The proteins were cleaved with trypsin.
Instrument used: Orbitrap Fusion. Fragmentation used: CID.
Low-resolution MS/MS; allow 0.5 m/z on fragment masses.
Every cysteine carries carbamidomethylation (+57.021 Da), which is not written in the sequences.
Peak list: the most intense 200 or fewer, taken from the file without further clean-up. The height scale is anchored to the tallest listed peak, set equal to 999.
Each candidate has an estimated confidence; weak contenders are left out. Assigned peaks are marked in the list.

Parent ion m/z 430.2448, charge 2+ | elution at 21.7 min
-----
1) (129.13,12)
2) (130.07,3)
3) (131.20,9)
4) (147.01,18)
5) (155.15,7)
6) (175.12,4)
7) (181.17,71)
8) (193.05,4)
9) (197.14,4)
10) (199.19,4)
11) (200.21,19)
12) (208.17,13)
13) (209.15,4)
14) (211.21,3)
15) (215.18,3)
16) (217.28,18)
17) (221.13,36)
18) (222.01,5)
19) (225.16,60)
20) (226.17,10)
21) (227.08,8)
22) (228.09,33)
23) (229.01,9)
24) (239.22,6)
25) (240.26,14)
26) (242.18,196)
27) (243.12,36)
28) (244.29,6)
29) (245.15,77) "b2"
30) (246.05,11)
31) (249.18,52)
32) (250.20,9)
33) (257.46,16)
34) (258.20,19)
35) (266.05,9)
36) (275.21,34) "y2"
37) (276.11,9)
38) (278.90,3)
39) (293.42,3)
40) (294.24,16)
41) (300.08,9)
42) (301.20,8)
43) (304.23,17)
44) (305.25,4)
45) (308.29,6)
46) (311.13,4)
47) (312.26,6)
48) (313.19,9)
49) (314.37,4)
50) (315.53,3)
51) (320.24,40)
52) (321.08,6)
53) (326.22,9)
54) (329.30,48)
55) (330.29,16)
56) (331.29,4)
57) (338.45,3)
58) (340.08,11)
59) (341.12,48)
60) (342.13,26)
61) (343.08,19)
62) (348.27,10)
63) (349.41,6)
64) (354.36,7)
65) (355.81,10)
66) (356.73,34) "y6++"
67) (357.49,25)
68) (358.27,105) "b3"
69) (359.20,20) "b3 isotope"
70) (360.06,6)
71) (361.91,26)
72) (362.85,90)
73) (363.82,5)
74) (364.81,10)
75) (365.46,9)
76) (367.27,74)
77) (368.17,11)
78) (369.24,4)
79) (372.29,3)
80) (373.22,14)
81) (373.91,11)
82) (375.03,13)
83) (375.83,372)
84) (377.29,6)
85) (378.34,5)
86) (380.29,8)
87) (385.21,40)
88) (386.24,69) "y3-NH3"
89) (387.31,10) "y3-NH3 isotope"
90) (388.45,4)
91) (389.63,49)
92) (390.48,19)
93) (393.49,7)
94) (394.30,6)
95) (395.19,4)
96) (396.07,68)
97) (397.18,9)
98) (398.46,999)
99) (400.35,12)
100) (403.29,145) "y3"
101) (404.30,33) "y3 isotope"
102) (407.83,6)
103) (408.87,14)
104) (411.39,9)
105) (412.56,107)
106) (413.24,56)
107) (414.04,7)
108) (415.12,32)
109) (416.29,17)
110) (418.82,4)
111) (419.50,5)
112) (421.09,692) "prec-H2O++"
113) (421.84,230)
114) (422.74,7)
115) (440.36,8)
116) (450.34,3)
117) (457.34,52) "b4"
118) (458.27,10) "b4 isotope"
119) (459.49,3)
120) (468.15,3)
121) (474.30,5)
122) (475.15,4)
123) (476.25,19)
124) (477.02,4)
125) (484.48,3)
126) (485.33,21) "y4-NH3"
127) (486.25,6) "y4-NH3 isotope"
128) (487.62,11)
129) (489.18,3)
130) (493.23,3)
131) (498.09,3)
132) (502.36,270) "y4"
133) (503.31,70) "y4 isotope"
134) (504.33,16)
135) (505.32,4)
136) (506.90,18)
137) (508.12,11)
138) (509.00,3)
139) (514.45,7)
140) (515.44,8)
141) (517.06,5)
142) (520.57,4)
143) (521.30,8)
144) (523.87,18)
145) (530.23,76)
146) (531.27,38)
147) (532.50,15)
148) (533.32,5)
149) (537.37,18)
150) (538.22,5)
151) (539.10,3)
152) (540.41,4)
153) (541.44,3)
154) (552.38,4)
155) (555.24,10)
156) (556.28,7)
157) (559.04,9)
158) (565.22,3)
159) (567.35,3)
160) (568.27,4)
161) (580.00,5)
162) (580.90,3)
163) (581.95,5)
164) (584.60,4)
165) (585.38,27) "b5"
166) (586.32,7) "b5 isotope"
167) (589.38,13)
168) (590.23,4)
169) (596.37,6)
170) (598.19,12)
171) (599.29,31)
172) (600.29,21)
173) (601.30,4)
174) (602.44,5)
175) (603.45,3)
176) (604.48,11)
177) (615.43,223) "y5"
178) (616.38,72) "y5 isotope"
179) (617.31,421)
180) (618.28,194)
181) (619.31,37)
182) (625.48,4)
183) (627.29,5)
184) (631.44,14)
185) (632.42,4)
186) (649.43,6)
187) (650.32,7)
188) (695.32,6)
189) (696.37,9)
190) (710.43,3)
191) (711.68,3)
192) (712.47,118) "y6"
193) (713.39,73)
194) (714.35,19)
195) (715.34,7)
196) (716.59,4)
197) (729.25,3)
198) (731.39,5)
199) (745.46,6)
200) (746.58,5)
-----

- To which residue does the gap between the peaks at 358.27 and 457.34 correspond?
  Here the gap is 99.07, a match for valine (V) with its residue mass of 99.07.

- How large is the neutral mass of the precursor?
  In daltons, 858.475, from (m/z − 1.00728) × 2.

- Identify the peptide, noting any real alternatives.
  M(ox)PLVQQK (prob. 99%)

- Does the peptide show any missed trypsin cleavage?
  No.

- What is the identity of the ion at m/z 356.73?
  The ion observed at m/z 356.73 is y6++. It represents the last 6 residues (PLVQQK), charge 2+.